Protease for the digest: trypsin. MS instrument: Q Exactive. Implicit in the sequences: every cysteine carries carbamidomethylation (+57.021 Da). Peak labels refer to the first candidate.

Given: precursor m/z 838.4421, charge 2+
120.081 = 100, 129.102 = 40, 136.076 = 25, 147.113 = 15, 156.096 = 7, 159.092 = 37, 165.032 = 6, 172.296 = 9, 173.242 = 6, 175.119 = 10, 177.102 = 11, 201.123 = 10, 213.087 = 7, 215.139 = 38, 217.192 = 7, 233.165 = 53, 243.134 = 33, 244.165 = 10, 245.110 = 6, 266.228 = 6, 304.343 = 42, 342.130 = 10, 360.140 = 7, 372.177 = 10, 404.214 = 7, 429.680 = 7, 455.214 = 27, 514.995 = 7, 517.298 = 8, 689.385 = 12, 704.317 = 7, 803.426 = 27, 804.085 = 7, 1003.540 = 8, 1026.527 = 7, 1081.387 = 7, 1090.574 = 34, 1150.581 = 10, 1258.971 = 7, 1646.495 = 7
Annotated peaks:
147.113,y1
404.214,y3
517.298,y4
689.385,y6
803.426,y7
1003.540,y9
1090.574,y10
243.134,b2
372.177,b3
129.102,y1-H2O
455.214,b4-H2O
215.139,a2
342.130,internal EET-H2O
360.140,internal EET
Likeliest peptide: LEETISSLNATIQEK
Conf.: confident, 99%
Other possibilities: none found
Modifications: none
Theoretical neutral mass: 1674.8676 Da
Share of listed intensity explained: 40%
Bond coverage: 9 of 14
Precursor neutral mass: 1674.870 Da